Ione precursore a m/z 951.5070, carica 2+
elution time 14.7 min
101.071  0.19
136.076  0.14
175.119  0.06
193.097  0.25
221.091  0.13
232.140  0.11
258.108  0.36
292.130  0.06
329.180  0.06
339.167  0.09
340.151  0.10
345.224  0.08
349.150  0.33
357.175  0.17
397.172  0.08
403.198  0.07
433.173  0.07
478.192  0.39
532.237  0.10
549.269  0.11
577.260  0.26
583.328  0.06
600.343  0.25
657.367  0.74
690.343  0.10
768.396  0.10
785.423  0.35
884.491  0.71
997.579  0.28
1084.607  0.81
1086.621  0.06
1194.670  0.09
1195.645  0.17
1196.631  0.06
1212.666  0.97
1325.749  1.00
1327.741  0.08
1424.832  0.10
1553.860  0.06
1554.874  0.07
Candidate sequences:
  GYQEVIQSIVQGPGTLGR (firm)
Elemental formula: C83H136N24O27
Calculated monoisotopic mass: 1901.0007 Da
Explained intensity: 91%
Annotation: y13 = 1325.749; y12 = 1212.666; y11 = 1084.607; y7 = 657.367; y9 = 884.491; b4 = 478.192; int(QE) = 258.108; y8 = 785.423; b3 = 349.150; y10 = 997.579; b5 = 577.260; a2 = 193.097; y6 = 600.343; imm(Q) = 101.071; int(QEV) = 357.175; y12-NH3 = 1195.645; imm(Y) = 136.076; b2 = 221.091; a5 = 549.269; y2 = 232.140; b6 = 690.343; y8-NH3 = 768.396; int(QEV-H2O) = 339.167; y3 = 345.224; y15 isotope = 1554.874; y15 = 1553.860; y1 = 175.119; int(YQ) = 292.130; int(IQS) = 329.180

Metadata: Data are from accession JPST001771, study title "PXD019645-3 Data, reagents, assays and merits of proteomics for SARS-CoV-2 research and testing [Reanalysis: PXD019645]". Recorded for this sample: material: cells. For digestion, trypsin was used. Instrument = Orbitrap Fusion Lumos.